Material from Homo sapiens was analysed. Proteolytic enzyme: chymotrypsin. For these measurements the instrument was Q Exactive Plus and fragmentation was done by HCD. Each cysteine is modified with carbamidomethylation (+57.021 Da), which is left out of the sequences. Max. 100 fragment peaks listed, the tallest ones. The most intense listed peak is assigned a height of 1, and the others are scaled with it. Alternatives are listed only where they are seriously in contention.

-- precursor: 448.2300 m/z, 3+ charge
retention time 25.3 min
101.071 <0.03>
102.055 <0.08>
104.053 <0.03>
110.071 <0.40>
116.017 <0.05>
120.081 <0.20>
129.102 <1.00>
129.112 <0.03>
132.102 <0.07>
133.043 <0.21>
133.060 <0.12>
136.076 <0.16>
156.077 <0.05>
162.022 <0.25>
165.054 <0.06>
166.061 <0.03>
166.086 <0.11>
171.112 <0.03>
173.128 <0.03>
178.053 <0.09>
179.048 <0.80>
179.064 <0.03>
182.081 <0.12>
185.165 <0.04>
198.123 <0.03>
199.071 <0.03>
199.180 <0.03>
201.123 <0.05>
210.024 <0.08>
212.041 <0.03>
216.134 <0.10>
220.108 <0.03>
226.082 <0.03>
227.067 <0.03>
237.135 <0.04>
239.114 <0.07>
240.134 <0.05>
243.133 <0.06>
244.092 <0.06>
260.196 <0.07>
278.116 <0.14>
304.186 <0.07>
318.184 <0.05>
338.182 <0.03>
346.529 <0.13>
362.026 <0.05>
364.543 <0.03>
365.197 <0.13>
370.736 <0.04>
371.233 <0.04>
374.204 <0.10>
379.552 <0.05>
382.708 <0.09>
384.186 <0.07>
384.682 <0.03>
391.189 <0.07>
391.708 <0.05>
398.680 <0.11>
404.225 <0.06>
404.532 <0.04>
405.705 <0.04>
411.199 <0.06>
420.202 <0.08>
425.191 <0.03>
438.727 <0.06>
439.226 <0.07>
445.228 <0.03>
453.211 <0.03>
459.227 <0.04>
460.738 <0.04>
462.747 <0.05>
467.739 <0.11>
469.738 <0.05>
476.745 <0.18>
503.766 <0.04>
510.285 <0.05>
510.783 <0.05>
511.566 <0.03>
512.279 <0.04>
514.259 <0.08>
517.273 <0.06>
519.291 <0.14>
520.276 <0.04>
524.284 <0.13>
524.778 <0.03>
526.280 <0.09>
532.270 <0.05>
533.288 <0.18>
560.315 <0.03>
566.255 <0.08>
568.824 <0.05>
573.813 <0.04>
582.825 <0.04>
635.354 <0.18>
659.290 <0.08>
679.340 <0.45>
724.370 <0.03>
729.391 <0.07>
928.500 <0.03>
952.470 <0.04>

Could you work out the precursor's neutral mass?
Neutral mass: 1341.668 Da; formula: (m/z − 1.00728) × 3.

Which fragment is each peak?
179.048: y1+, 110.071: imm. H, 133.043: imm. C(cam), 533.288: b9++, 476.745: b8++, 278.116: y2+, 365.197: y6-H2O++, 524.284: b9-H2O++, 467.739: b8-H2O++, 374.204: y6++, 420.202: b7++, 239.114: b2+, 729.391: y6-H2O+, 411.199: b7-H2O++, 582.825: b10++, 573.813: b10-H2O++, 952.470: b8+, 524.778: b9-NH3++, 724.370: b6+

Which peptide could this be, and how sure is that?
HTKDNKDLIVC, firm

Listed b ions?
b2, b6, b7, b8, b9 and b10.